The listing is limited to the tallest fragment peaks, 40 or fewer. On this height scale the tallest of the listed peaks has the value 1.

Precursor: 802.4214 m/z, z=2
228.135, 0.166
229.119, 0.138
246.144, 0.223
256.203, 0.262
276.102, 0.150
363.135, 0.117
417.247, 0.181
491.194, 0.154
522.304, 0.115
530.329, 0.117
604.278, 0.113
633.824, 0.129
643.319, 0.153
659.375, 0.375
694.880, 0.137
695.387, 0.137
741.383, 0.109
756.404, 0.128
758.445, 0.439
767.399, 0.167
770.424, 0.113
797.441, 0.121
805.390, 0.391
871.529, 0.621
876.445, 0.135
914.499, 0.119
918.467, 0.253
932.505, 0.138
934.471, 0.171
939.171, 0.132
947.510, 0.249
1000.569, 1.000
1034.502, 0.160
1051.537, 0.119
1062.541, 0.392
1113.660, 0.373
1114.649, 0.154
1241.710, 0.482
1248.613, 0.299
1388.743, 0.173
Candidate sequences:
1) SQM(+15.99)QLELVEIIER [confident]
Chemical formula: C68H118N18O24S
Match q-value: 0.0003
Protein: Spermidine/putrescine import ATP-binding protein PotA (potA, A0A071LFZ0)
Protein's organism: Pseudomonas aeruginosa
Measured neutral mass: 1602.828 Da
Order taken from the database: S1-Q2, I11-R13
Annotation:
internal VE	229.119
internal QM(+15.99)	276.102
b3	363.135
y3	417.247
b4	491.194
y4	530.329
b5	604.278
y5	659.375
y11^2+	694.880
y11^2+ M+1	695.387
y6	758.445
parent-CH4SO^2+	770.424
y7	871.529
y8	1000.569
y9	1113.660
y10	1241.710
y11	1388.743

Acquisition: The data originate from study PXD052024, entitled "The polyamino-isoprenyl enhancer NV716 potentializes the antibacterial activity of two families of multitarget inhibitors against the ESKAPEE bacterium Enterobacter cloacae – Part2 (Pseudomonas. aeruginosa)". Organism: Pseudomonas aeruginosa BWHPSA046. The sample: strain: PAO1; material: total cell lysate; extract: streptavidin enrichment of desthiobiotin-clicked proteins. The proteins were cleaved with trypsin. Acquired on Q Exactive Plus. Multiply charged fragments may be listed at their singly charged m/z, since the data were charge-deconvoluted.